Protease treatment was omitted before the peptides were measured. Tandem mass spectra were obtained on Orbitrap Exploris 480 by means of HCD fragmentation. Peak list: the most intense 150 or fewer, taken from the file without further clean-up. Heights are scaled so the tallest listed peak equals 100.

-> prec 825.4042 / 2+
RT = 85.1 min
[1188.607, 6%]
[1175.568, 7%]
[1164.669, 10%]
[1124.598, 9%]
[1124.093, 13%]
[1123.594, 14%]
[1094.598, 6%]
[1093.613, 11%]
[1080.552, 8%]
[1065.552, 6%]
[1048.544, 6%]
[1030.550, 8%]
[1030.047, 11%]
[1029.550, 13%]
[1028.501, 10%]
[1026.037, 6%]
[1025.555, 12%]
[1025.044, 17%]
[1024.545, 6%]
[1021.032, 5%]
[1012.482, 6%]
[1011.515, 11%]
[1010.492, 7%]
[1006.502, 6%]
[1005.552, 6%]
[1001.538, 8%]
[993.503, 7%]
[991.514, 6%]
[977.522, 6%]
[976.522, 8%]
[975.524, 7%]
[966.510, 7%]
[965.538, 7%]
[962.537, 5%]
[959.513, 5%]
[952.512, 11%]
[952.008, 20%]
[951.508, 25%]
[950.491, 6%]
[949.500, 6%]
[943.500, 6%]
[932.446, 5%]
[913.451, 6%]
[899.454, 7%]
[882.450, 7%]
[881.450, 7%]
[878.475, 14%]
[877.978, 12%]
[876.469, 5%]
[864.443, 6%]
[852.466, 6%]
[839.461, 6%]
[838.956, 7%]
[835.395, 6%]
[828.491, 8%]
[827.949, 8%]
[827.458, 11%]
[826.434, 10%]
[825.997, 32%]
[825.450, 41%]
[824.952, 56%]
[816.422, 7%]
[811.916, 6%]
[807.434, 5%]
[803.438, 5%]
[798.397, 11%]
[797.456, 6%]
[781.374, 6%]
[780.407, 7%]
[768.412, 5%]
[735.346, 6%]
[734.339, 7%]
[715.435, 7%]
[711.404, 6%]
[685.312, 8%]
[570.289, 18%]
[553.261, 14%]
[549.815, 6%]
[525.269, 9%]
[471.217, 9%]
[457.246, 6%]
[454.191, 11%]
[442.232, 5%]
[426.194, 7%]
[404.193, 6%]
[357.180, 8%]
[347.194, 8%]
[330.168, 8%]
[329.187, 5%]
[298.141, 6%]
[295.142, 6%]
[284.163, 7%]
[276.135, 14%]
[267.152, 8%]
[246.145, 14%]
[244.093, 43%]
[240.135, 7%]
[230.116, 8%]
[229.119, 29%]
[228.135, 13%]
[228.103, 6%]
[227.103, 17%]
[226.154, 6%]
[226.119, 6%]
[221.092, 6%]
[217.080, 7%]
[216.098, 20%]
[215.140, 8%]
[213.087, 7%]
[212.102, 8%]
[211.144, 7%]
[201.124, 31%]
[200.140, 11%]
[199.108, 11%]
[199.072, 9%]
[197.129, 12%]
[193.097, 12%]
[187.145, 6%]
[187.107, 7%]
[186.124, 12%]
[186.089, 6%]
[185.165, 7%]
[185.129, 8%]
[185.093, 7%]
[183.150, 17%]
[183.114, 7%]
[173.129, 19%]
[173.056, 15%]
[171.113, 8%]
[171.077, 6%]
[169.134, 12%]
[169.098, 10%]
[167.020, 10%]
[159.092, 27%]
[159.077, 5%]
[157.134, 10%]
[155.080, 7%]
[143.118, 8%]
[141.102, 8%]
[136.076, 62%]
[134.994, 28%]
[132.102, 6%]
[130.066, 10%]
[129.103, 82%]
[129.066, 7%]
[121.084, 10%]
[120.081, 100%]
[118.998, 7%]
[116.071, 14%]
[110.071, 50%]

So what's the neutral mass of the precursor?
1648.794 Da, found by subtracting 1.00728 from the m/z and multiplying the difference by 2.

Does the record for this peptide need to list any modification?
Nope.

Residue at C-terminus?
Residue: leucine or isoleucine (L/I).

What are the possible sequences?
{"DGALNVDLTEFQTNL": 0.99}

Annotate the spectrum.
120.081 = F immonium; 121.084 = F immonium M+1; 132.102 = y1; 173.056 = b2; 216.098 = a3; 228.135 = y2-H2O; 229.119 = y2-NH3; 244.093 = b3; 246.145 = y2; 329.187 = y3-H2O; 330.168 = y3-NH3; 347.194 = y3; 357.180 = b4; 442.232 = LNVD internal; 454.191 = b5-NH3; 457.246 = y4-H2O; 471.217 = b5; 553.261 = b6-NH3; 570.289 = b6; 685.312 = b7; 734.339 = y6-NH3; 735.346 = y6-NH3 M+1; 781.374 = b8-NH3; 798.397 = b8; 835.395 = y7-NH3; 881.450 = b9-H2O; 882.450 = b9-H2O M+1; 899.454 = b9; 1010.492 = b10-H2O; 1028.501 = b10; 1175.568 = b11